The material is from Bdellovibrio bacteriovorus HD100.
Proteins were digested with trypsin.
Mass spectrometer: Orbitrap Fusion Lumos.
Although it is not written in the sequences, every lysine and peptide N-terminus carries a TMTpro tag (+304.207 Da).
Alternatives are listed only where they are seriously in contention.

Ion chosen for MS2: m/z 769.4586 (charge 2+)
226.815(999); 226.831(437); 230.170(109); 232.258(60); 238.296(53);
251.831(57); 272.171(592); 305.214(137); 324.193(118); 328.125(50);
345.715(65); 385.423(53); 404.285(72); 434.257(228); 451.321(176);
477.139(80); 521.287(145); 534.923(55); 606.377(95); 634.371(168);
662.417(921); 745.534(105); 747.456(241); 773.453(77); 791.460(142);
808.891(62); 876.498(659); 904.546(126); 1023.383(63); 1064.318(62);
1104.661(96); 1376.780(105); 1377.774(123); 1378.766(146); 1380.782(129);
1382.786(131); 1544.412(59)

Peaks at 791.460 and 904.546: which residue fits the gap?
The residue mass of leucine or isoleucine (L/I) is 113.084, which matches the gap of 113.086.

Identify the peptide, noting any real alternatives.
ESILEPNK (prob. 99%)

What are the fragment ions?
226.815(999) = unknown; 226.831(437) = unknown; 230.170(109) = unknown; 232.258(60) = unknown; 238.296(53) = unknown;
251.831(57) = unknown; 272.171(592) = unknown; 305.214(137) = cleaved tag; 324.193(118) = unknown; 328.125(50) = unknown;
345.715(65) = unknown; 385.423(53) = unknown; 404.285(72) = unknown; 434.257(228) = b(1); 451.321(176) = y(1);
477.139(80) = unknown; 521.287(145) = b(2); 534.923(55) = unknown; 606.377(95) = a(3); 634.371(168) = b(3);
662.417(921) = y(3); 745.534(105) = unknown; 747.456(241) = b(4); 773.453(77) = y(4)-H2O; 791.460(142) = y(4);
808.891(62) = unknown; 876.498(659) = b(5); 904.546(126) = y(5); 1023.383(63) = unknown; 1064.318(62) = unknown;
1104.661(96) = y(7); 1376.780(105) = unknown; 1377.774(123) = unknown; 1378.766(146) = unknown; 1380.782(129) = unknown;
1382.786(131) = unknown; 1544.412(59) = unknown

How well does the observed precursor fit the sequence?
The calculated m/z is 769.4577, so the error is +1.2 ppm.

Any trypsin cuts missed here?
None were missed.

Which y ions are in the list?
y1, y3, y4, y5 and y7.